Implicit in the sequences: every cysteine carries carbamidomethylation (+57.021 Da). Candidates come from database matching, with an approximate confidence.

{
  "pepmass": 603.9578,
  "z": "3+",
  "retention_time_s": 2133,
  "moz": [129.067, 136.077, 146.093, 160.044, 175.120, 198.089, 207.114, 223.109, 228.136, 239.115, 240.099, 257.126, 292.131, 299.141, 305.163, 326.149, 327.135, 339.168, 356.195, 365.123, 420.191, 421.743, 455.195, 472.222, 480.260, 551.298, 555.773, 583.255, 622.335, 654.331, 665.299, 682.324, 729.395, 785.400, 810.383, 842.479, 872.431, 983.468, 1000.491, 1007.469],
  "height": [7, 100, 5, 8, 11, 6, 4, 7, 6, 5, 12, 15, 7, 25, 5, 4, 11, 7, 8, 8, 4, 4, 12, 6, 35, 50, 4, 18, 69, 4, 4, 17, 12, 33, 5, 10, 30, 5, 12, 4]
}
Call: YYQQVQQSYAAGTFR - 0.99
PTMs: none
Formula: C82H116N22O25
Calculated mass: 1808.8482 Da
Error: +1.9 ppm
Explained intensity: 83%
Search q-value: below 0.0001
Protein: Uncharacterized protein LOC113496134 (LOC113496134, A0A7E5VRY9)
Position in protein: 462-476
Species: Trichoplusia ni
Measured neutral mass: 1808.852 Da
Assignments: 129.067 is internal AG; 136.077 is imm(Y); 175.120 is y1; 228.136 is internal QV; 257.126 is internal QQ; 292.131 is internal YQ; 299.141 is a2; 305.163 is y2-NH3; 327.135 is b2; 356.195 is internal QQV; 420.191 is internal YQQ; 455.195 is b3; 480.260 is y4; 551.298 is y5; 555.773 is y10-H2O²⁺; 583.255 is b4; 622.335 is y6; 654.331 is a5; 665.299 is b5-NH3; 682.324 is b5; 785.400 is y7; 810.383 is b6; 872.431 is y8; 983.468 is y9-NH3; 1000.491 is y9; 1007.469 is b8-H2O

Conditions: The sample was obtained from Trichoplusia ni. Sample conditions: strain: High Five cells; material: purified recombinant human UBR4/KCMF1/CALM1 complex with copurified insect proteins; extract: HisTrap affinity and size-exclusion purification. Protein digestion was performed with trypsin. MS2 spectra: HCD, acquired on Orbitrap Exploris 480.